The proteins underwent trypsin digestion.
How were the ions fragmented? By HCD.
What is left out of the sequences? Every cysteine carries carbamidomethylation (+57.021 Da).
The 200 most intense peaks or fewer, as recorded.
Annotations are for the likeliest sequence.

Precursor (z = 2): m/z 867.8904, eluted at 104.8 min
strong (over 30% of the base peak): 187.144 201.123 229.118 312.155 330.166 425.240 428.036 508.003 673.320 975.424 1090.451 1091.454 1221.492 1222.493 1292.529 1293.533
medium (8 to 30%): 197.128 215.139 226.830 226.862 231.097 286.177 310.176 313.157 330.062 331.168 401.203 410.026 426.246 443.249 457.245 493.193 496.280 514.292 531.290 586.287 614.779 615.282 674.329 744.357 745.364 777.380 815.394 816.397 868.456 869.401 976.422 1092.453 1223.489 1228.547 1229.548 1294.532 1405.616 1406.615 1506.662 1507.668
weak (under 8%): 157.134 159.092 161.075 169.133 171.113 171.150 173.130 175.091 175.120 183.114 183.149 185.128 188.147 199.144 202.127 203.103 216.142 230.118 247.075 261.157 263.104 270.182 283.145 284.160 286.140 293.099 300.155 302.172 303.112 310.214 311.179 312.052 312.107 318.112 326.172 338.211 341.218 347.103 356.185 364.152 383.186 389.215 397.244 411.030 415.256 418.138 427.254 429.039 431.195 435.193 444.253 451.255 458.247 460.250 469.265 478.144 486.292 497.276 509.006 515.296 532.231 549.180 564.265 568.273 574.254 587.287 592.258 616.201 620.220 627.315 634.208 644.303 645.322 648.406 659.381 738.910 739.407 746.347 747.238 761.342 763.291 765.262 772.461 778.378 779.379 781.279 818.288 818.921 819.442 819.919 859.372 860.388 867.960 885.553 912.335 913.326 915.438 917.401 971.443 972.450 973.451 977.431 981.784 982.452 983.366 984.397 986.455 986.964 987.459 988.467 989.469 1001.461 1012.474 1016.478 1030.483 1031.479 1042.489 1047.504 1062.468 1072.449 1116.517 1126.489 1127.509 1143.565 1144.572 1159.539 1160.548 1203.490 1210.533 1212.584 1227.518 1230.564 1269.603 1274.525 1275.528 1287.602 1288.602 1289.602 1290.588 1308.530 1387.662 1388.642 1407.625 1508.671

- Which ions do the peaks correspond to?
  310.176 y2 +YK
457.245 y3 +F
586.287 y4 +E
673.320 y5 +S
744.357 y6 +A
815.394 y7 +A
975.424 y8 +C
1090.451 y9 +D
1221.492 y10 +M
1292.529 y11 +A
1405.616 y12 +L
1506.662 y13 +T
229.118 b2 +DI
330.166 b3 +T
443.249 b4 +L
514.292 b5 +A
645.322 b6 +M
1062.468 b10
568.273 y4-H2O
1072.449 y9-H2O
1203.490 y10-H2O
1274.525 y11-H2O
312.155 b3-H2O
425.240 b4-H2O
496.280 b5-H2O
627.315 b6-H2O
201.123 a2
302.172 a3
415.256 a4
486.292 a5
859.372 prec-NH3 2+
157.134 int. LA-CO
185.128 int. LA
187.144 int. IT-CO
197.128 int. IT-H2O
215.139 int. IT
247.075 int. MD
286.177 int. TLA
303.112 int. CAA
318.112 int. AMD
347.103 int. DCA
364.152 int. SEF
418.138 int. DCAA
431.195 int. LAMD
478.144 int. AMDC
188.147 int. IT-CO M+1
202.127 a2 M+1
216.142 int. IT M+1
311.179 y2 M+1
313.157 b3-H2O M+1
331.168 b3 M+1
426.246 b4-H2O M+1
427.254 b4-H2O M+2
444.253 b4 M+1
458.247 y3 M+1
515.296 b5 M+1
587.287 y4 M+1
674.329 y5 M+1
745.364 y6 M+1
816.397 y7 M+1
976.422 y8 M+1
977.431 y8 M+2
1091.454 y9 M+1
1092.453 y9 M+2
1222.493 y10 M+1
1223.489 y10 M+2
1275.528 y11-H2O M+1
1293.533 y11 M+1
1294.532 y11 M+2
1406.615 y12 M+1
1407.625 y12 M+2
1507.668 y13 M+1
1508.671 y13 M+2

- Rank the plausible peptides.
  DITLAMDCAASEFYK
Confidence: firm, 99%
Other possibilities: none

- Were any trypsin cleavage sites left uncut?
  The peptide contains none.

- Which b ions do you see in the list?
  b2, b3, b4, b5, b6 and b10.